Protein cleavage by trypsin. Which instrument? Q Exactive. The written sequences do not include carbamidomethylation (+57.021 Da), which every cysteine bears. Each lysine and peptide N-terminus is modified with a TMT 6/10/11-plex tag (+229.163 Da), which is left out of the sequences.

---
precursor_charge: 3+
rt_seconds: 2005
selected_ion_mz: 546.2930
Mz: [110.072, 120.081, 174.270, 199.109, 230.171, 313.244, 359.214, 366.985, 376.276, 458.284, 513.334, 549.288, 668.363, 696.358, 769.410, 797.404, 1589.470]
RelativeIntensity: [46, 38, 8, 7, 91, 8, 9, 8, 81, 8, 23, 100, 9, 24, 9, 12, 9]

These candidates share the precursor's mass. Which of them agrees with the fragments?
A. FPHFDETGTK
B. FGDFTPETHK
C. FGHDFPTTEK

B, namely FGDFTPETHK. How many b and y ions match? 1 for A, 5 for B and 1 for C.

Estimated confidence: confident, 99%
Peak annotations: H immonium (110.072), F immonium (120.081), TP internal (199.109), intact tag (230.171), y1 (376.276), y2 (513.334), b3 (549.288), a4 (668.363), b4 (696.358), a5 (769.410), b5 (797.404)